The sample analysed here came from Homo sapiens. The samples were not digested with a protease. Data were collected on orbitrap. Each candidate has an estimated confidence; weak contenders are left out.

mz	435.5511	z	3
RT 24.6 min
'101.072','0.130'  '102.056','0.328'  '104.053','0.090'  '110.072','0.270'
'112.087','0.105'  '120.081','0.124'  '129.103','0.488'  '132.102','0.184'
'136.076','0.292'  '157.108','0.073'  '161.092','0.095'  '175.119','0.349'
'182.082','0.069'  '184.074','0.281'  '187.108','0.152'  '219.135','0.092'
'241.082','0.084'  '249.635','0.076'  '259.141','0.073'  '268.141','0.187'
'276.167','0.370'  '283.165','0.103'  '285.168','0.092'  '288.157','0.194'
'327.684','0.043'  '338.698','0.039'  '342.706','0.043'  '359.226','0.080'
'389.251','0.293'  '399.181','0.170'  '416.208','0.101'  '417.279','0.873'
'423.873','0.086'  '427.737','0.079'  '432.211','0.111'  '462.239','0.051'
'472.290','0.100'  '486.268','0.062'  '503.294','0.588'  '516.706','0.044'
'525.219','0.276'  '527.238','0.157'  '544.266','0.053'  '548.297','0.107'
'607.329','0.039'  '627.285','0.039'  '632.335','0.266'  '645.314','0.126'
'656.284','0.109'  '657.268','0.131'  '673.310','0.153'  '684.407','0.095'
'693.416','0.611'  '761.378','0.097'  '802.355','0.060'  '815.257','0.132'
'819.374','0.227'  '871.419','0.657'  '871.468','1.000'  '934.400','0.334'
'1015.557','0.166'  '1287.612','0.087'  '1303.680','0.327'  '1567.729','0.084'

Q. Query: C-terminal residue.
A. That is arginine (R).

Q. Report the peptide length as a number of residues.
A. It contains 10 residues.

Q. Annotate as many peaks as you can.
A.
175.119: y1 +R
276.167: y2 +T
389.251: y3 +I
503.294: y4 +N
632.335: y5 +E
761.378: y6 +E
285.168: b2 +QR
416.208: b3 +M
544.266: b4 +Q
673.310: b5 +E
802.355: b6 +E
157.108: y1-H2O
259.141: y2-NH3
486.268: y4-NH3
268.141: b2-NH3
399.181: b3-NH3
527.238: b4-NH3
656.284: b5-NH3
101.072: a1
645.314: a5
102.056: imm(E)
104.053: imm(M)
112.087: imm(R-NH3)

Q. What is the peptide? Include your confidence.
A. QRMQEENITR (prob. 99%)